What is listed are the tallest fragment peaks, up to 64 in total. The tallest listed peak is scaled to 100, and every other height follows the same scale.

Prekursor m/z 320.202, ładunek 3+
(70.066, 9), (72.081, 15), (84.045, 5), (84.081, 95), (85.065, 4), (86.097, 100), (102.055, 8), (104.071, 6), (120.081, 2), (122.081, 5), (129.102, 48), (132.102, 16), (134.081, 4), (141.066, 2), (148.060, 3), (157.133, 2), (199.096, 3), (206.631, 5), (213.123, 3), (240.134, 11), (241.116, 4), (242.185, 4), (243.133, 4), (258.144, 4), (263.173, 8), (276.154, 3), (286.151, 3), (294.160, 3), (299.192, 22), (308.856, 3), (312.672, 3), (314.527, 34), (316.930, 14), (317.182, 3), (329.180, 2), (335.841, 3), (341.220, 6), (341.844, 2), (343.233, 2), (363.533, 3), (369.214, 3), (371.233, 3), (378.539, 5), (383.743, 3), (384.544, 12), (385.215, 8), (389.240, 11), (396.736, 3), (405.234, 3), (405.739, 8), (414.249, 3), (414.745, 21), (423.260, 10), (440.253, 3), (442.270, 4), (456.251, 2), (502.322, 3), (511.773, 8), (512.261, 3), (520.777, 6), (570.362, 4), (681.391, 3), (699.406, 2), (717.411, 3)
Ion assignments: 132.102 y1; 389.240 y3; 502.322 y4; 258.144 b2; 329.180 b3; 570.362 b5; 414.249 b7^2; 243.133 y2-H2O; 371.233 y3-H2O; 240.134 b2-H2O; 241.116 b2-NH3; 440.253 b4-NH3; 341.220 b6-NH3^2; 405.739 b7-NH3^2; 314.527 p-NH3^3; 84.045 immonium E-H2O; 84.081 immonium K-NH3; 86.097 immonium L/I; 102.055 immonium E
Sequence: KEAKLKEI (weak) / KEKAIKEL (very weak)
Different peptides fit this precursor.
Precursor neutral mass: 957.584 Da

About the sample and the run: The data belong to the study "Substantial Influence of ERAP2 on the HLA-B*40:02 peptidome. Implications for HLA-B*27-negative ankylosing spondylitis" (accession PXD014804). The sample was prepared from Homo sapiens. The study asks how the aminopeptidase ERAP2 shapes the peptide repertoire presented by HLA-B*40:02, an MHC class I allele linked to ankylosing spondylitis. HLA-B*40:02-bound peptides from wild-type and CRISPR ERAP2-knockout C1R-B*40:02 transfectant cells were compared by label-free quantitative LC-MS/MS, with three independent preparations per cell line. Recorded for this sample: strain: HMy2.C1R transfected with HLA-B*40:02; material: B lymphoblastoid cells; extract: HLA class I-bound peptides (W6/32 immunoaffinity, acid elution). Peptides analyzed as is, no protease digest. The measurements used Q Exactive as the mass spectrometer and HCD for fragmentation.